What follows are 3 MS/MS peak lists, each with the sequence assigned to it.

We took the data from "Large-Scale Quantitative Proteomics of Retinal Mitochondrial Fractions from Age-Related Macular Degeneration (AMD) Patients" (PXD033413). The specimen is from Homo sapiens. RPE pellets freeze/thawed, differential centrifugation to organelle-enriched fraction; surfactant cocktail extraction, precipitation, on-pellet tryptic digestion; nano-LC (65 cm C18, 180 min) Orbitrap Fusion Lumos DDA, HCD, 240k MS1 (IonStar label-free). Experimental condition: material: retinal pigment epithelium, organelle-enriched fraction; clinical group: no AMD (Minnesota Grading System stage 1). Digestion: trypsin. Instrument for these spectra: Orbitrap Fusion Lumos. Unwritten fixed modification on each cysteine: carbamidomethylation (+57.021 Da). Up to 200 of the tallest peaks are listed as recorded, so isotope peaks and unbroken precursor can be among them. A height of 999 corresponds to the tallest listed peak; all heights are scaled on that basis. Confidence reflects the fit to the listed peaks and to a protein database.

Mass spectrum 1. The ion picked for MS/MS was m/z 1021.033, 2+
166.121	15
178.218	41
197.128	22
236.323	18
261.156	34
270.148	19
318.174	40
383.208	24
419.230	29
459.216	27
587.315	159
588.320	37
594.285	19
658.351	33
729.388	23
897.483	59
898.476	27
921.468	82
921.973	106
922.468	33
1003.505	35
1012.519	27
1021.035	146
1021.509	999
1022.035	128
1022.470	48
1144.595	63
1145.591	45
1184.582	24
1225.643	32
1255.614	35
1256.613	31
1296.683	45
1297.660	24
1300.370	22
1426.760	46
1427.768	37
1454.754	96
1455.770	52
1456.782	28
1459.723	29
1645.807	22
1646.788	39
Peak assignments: 261.156 -> y2 | 318.174 -> y3 | 419.230 -> y4 | 587.315 -> y6 | 658.351 -> y7 | 729.388 -> y8 | 897.483 -> y10 | 1012.519 -> y11 | 1225.643 -> y13 | 1296.683 -> y14 | 1459.723 -> y15 | 1645.807 -> y16 | 921.468 -> y18(2+) | 1144.595 -> b10 | 1454.754 -> b14 | 1426.760 -> a14 | 1021.035 -> precursor(2+) | 197.128 -> int PV | 383.208 -> int PVW | 588.320 -> y6+i | 921.973 -> y18(2+)+i | 922.468 -> y18(2+)+2i | 1145.591 -> b10+i | 1427.768 -> a14+i | 1455.770 -> b14+i | 1456.782 -> b14+2i
Assignment: AKPVWYAGRDPAAAPATGNK, 0.99
Mods: none
Protein match: 2-oxoglutarate dehydrogenase complex component E1 (OGDH, Q02218)
Protein's organism: Homo sapiens

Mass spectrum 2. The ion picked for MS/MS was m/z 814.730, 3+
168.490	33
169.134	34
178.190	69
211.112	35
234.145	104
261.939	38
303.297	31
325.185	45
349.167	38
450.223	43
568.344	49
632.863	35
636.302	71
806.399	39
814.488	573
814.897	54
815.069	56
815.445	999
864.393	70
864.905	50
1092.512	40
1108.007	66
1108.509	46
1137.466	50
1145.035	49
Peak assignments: 234.145 -> y2 | 349.167 -> y3 | 450.223 -> y4 | 636.302 -> y5 | 1137.466 -> y9 | 864.393 -> y14(2+) | 1108.007 -> y19(2+) | 325.185 -> b3-H2O | 1108.509 -> y19(2+)+i
Assignment: KVDVSSVPDHLKEQEDWTDSK, 0.90
Mods: none
Protein match: Intermembrane lipid transfer protein VPS13C (VPS13C, Q709C8)
Protein's organism: Homo sapiens

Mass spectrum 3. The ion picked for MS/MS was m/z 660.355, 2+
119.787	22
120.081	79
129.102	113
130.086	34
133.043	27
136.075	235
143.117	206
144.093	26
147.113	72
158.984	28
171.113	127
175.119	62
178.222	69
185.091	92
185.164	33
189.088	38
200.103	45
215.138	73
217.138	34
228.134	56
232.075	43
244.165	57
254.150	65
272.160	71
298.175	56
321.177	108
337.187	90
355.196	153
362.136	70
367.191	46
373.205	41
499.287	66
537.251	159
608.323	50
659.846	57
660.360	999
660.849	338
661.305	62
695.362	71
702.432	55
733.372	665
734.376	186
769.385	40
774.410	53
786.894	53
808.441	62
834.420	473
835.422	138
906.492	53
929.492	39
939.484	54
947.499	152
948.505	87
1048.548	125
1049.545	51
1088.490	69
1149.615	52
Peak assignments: 147.113 -> y1 | 321.177 -> y3 | 537.251 -> y5 | 733.372 -> y7 | 367.191 -> y7(2+) | 834.420 -> y8 | 947.499 -> y9 | 1048.548 -> y10 | 171.113 -> b2 | 272.160 -> b3 | 373.205 -> b4 | 129.102 -> y1-H2O | 130.086 -> y1-NH3 | 929.492 -> y9-H2O | 254.150 -> b3-H2O | 355.196 -> b4-H2O | 143.117 -> a2 | 244.165 -> a3 | 660.360 -> precursor(2+) | 215.138 -> int LT | 298.175 -> int TPV | 734.376 -> y7+i | 835.422 -> y8+i | 948.505 -> y9+i | 1049.545 -> y10+i
Assignment: GLTTLTPVSESSK, 0.99
Mods: none
Protein match: Sodium- and chloride-dependent creatine transporter 1 (SLC6A8, P48029)
Protein's organism: Homo sapiens